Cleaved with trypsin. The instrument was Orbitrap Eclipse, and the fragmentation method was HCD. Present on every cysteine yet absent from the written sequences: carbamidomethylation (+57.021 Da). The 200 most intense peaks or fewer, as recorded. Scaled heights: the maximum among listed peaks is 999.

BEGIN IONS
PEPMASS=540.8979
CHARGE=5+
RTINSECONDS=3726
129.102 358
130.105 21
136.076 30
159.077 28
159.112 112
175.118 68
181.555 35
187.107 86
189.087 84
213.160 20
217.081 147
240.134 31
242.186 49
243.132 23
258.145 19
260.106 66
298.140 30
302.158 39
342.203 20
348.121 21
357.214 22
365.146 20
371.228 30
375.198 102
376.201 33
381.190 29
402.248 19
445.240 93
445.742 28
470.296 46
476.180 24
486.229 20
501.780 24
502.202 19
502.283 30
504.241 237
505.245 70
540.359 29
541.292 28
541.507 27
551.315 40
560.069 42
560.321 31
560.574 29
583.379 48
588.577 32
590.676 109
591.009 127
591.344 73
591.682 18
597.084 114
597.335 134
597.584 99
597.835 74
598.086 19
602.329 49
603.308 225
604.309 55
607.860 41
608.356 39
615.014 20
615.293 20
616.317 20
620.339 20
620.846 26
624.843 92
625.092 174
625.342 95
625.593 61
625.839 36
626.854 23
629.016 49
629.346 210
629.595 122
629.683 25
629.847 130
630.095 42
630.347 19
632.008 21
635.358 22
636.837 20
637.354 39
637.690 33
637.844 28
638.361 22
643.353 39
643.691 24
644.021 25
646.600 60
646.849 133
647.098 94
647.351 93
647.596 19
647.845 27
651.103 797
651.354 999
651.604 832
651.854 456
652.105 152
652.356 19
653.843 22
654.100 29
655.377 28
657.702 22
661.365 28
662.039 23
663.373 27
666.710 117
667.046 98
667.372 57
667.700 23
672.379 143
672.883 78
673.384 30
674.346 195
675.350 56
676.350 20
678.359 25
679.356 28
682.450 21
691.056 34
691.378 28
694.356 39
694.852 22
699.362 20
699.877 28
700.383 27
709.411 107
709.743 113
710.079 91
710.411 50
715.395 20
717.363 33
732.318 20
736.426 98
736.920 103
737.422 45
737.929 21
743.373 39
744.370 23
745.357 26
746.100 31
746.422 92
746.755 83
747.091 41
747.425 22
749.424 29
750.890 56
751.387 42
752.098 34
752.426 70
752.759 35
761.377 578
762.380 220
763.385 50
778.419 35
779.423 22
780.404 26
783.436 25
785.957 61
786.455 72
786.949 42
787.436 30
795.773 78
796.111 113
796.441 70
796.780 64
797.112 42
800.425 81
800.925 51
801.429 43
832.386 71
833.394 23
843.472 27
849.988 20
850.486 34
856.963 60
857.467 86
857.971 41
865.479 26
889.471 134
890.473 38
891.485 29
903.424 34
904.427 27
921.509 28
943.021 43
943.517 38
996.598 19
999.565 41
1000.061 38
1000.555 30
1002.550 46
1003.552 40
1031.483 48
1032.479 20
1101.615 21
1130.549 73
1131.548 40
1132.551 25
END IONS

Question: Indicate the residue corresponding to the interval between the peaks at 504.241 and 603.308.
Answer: The peaks are 99.067 apart, matching valine (V) with residue mass 99.068.

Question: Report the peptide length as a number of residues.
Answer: Number of residues: 24.

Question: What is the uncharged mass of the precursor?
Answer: Neutral mass = 5 × (m/z − 1.00728) = 2699.453 Da.

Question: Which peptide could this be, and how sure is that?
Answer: VSEMQKLDAQVKELVLKSAVEAER [very strong, 99%]

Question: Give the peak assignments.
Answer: 175.118: y1, 375.198: y3, 504.241: y4, 603.308: y5, 302.158: y5++, 674.346: y6, 761.377: y7, 381.190: y7++, 889.471: y8, 445.240: y8++, 1002.550: y9, 501.780: y9++, 1101.615: y10, 551.315: y10++, 607.860: y11++, 672.379: y12++, 736.426: y13++, 785.957: y14++, 849.988: y15++, 590.676: y16+++, 943.021: y17++, 629.016: y17+++, 999.565: y18++, 666.710: y18+++, 709.411: y19+++, 752.098: y20+++, 795.773: y21+++, 187.107: b2, 1130.549: b10, 679.356: b12++, 800.425: b14++, 486.229: y4-H2O, 743.373: y7-H2O, 663.373: y12-H2O++, 298.140: b3-H2O, 159.112: a2, 240.134: internal SAV-H2O, 258.145: internal SAV, 342.203: internal ELV, 348.121: internal SEM, 357.214: internal KLD, 371.228: internal KEL, 470.296: internal VKEL, 476.180: internal SEMQ, 376.201: y3 13C, 445.742: y8++ 13C, 502.283: y9++ 13C, 505.245: y4 13C, 591.009: y16+++ 13C, 591.344: y16+++ 13C2, 591.682: y16+++ 13C3, 604.309: y5 13C, 608.356: y11++ 13C, 667.046: y18+++ 13C, 672.883: y12++ 13C, 673.384: y12++ 13C2, 675.350: y6 13C, 676.350: y6 13C2, 709.743: y19+++ 13C, 710.079: y19+++ 13C2, 710.411: y19+++ 13C3, 744.370: y7-H2O 13C, 752.426: y20+++ 13C, 752.759: y20+++ 13C2, 762.380: y7 13C, 763.385: y7 13C2, 786.455: y14++ 13C, 786.949: y14++ 13C2, 796.111: y21+++ 13C, 796.441: y21+++ 13C2, 796.780: y21+++ 13C3, 800.925: b14++ 13C, 801.429: b14++ 13C2, 850.486: y15++ 13C, 890.473: y8 13C, 943.517: y17++ 13C, 1000.061: y18++ 13C, 1000.555: y18++ 13C2, 1003.552: y9 13C, 1131.548: b10 13C, 1132.551: b10 13C2

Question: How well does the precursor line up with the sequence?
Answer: Theoretical m/z 540.8978; mass error +0.1 ppm.